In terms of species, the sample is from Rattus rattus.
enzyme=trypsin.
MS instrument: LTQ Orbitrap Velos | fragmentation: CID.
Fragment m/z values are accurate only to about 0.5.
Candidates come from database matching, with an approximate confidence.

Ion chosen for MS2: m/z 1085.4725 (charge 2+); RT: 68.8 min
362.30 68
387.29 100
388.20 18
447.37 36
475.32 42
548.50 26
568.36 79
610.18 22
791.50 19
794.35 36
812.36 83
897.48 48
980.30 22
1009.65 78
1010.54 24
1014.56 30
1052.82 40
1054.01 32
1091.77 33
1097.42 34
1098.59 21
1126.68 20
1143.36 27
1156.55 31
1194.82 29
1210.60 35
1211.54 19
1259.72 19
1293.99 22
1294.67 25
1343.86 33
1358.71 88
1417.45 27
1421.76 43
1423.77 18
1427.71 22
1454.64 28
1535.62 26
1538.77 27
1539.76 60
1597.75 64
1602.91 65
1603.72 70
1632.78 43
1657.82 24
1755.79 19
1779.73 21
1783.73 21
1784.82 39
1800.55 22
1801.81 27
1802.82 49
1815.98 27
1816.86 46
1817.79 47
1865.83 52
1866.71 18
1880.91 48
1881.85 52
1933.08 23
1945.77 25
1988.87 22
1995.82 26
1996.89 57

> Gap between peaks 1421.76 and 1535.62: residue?
The spacing comes out at 113.86. That corresponds to asparagine (N), residue mass 114.04.

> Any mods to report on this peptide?
Yes: an iTRAQ 8-plex tag on the N-terminus, carbamidomethylation on C3 and oxidation on M7.

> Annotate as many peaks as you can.
568.36 -> y4 | 812.36 -> y6 +ED | 1014.56 -> y8 +SD | 1421.76 -> y11 +FLM[Oxidation] | 1535.62 -> y12 +N | 362.30 -> b1 +[iTRAQ8plex]-G | 475.32 -> b2 +L | 1009.65 -> b6 | 1156.55 -> b7 +M[Oxidation] | 1358.71 -> b9 +SD | 1602.91 -> b11 +ED | 1880.91 -> b13 +YD | 1995.82 -> b14 +D | 387.29 -> y3-H2O | 794.35 -> y6-H2O | 447.37 -> a2 | 1010.54 -> b6 13C | 1603.72 -> b11 13C | 1881.85 -> b13 13C

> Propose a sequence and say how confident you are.
[iTRAQ8plex]-GLC[Carbamidomethyl]NFLM[Oxidation]SDEDYDDR
Conf.: 99%
Lower-ranked matches: none close

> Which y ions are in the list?
y4, y6, y8, y11 and y12.

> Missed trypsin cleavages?
Zero.

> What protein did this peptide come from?
General transcription factor IIIC subunit 4 (Gtf3c4, A0A8I6AGY8, Rattus norvegicus), residues 707 to 721.